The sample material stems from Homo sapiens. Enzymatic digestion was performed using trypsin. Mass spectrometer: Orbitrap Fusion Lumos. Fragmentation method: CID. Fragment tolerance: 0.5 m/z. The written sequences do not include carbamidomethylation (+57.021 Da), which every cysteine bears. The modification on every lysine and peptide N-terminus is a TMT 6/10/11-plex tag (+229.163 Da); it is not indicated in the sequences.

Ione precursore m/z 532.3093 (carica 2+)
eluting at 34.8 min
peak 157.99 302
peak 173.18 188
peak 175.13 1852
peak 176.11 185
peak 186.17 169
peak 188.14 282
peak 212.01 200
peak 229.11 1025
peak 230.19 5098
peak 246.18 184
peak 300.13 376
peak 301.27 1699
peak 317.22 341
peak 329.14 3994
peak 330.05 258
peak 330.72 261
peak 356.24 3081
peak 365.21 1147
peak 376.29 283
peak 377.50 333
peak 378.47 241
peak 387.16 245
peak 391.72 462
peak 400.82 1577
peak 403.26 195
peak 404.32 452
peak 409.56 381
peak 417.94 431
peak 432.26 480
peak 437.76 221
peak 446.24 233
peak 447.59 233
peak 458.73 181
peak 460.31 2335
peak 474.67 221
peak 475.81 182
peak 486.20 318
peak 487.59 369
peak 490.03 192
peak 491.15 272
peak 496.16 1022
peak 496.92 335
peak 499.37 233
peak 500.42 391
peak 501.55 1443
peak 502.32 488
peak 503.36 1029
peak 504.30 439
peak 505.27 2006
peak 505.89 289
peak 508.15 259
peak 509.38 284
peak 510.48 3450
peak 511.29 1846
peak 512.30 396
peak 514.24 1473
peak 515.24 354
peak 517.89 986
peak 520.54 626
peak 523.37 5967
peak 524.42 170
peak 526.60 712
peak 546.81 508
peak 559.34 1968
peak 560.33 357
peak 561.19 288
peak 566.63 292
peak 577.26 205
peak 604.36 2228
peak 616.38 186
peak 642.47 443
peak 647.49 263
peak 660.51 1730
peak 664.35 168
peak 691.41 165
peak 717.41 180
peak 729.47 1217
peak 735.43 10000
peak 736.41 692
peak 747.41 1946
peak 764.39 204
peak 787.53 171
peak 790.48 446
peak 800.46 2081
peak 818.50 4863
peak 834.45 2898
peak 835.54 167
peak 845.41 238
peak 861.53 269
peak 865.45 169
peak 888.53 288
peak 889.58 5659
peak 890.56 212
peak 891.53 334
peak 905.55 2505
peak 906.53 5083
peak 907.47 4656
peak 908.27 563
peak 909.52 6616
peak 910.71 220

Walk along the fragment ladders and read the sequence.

For precursor m/z 532.3093 and charge 2+: neutral mass 1062.604 Da.

The y ladder begins at 19.018 (water plus a proton) and is read from the C-terminus:
y1 175.13: +156.11 = R
y2 246.18: +71.05 = A
y3 317.22: +71.04 = A
y4 404.32: +87.10 = S
y5 505.27: +100.95 = T
y6 604.36: +99.09 = V
y7 735.43: +131.07 = M
Whole peptide (MH+) minus the last y ion: 328.18 = V with the terminal +229.16

For the b series, read from the N-terminus and start from a proton (1.007):
b1 329.14: +328.13 = V with the terminal +229.16
b2 460.31: +131.17 = M
b3 559.34: +99.03 = V
b4 660.51: +101.17 = T
b5 747.41: +86.90 = S
b6 818.50: +71.09 = A
b7 889.58: +71.08 = A
Difference between MH+ less water and the last b ion: 156.02 = R

Answer: the peptide is VMVTSAAR, with calculated mass 1062.606 Da.

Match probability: 0.99
Fragment assignments: 735.43 is y7, 523.37 is p-H2O^2+, 889.58 is b7, 818.50 is b6, 329.14 is b1, 460.31 is b2, 604.36 is y6, 800.46 is b6-H2O, 505.27 is y5, 559.34 is b3, 747.41 is b5, 175.13 is y1, 660.51 is b4, 301.27 is a1, 729.47 is b5-H2O, 229.11 is y2-NH3, 736.41 is y7 iso1, 432.26 is a2, 404.32 is y4, 790.48 is a6, 642.47 is b4-H2O, 560.33 is b3 iso1, 317.22 is y3, 861.53 is a7, 890.56 is b7 iso1, 246.18 is y2